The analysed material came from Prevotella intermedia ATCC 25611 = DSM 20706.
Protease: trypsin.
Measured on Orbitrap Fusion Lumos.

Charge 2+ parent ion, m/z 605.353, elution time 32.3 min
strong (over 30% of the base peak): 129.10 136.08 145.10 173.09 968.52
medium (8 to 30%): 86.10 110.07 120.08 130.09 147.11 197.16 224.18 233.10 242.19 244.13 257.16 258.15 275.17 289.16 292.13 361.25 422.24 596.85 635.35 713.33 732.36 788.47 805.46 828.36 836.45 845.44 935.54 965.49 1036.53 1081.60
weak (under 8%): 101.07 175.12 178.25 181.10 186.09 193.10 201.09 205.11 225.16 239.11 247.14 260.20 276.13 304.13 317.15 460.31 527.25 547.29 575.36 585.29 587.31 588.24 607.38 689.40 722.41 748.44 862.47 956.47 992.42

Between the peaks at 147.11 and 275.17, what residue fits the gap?
That is a gap of 128.06, so it matches glutamine (Q) (residue mass 128.06).

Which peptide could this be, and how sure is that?
KLYGINVFQK (secure)

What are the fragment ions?
immonium L/I 86.10
immonium Q 101.07
immonium F 120.08
y1-H2O 129.10
y1-NH3 130.09
immonium Y 136.08
y1 147.11
b2-H2O 224.18
b2-NH3 225.16
b2 242.19
internal VF 247.14
y2-H2O 257.16
y2-NH3 258.15
y2 275.17
internal FQ 276.13
y3 422.24
b5 575.36
y5 635.35
b6 689.40
y6 748.44
b7 788.47
y7 805.46
b8 935.54
y8 968.52
y9 1081.60
Further peaks fit a co-eluting peptide: TAAENDFVTLK (2+), giving b2 173.09, b3 244.13, y2 260.20, y3 361.25, y4 460.31, y5 607.38, y6 722.41, y7 836.45, y8 965.49, y9 1036.53